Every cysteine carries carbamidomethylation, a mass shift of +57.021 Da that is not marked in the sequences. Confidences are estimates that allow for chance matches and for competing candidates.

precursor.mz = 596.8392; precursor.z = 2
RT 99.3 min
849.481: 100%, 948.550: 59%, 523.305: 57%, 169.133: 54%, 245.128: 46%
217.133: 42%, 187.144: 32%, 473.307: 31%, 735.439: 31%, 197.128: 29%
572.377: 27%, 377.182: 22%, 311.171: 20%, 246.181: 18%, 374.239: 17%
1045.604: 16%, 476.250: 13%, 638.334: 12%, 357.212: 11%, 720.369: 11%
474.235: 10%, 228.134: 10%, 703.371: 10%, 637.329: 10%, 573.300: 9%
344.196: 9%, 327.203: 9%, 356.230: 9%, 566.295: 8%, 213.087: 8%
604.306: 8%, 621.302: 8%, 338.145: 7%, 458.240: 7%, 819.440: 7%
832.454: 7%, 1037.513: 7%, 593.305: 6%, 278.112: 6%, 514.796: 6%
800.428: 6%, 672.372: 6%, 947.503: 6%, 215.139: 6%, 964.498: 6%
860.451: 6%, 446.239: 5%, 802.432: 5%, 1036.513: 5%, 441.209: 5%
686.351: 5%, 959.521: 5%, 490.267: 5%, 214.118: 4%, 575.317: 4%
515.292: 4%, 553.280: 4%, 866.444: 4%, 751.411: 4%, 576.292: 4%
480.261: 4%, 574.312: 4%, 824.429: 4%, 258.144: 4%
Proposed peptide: FPVNYVVQVK, probability 99%
PTMs: none; Formula: C58H89N13O14; Calculated mass: 1191.6652 Da; Mass error: -1.1 ppm; Share of listed intensity explained: 79%; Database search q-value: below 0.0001; Protein: Large ribosomal subunit protein uL3 (rplC, O66431); Residues: 30-39; Organism: Aquifex aeolicus; Order taken from the database: V9-K10
Peak identities:
ion	m/z
y7	849.48
y8	948.55
y9^2+	523.31
int(PV-CO)	169.13
b2	245.13
a2	217.13
y4	473.31
y6	735.44
int(PV)	197.13
y5	572.38
int(VNY)	377.18
int(PVN)	311.17
y2	246.18
y3	374.24
y9	1045.60
int(VNYV)	476.25
y3-NH3	357.21
b6	720.37
int(PVNY)	474.24
int(VQ)	228.13
int(PVNYV)	573.30
b3	344.20
int(VVQ)	327.20
y3-H2O	356.23
b5	621.30
b4	458.24
b7	819.44
y7-NH3	832.45
a5	593.31
int(NY)	278.11
y9-NH3^2+	514.80
int(PVNYVV)	672.37
b8	947.50
b4-NH3	441.21
int(YVVQ)	490.27
int(VN)	214.12

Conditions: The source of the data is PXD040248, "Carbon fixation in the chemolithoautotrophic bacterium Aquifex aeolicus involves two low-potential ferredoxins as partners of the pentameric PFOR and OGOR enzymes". The analysed material came from Aquifex aeolicus. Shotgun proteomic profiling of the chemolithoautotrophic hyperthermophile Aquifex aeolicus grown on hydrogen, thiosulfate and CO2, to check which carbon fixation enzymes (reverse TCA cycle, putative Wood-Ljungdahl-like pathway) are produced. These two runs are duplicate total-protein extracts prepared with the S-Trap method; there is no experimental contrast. Conditions of this sample: strain: VF5; material: cells; medium: SME mineral medium with thiosulfate under H2/CO2; time: late exponential phase; extract: total protein extract (5% SDS), S-Trap digestion. The proteins were cleaved with trypsin. Which instrument and fragmentation? Q Exactive and HCD.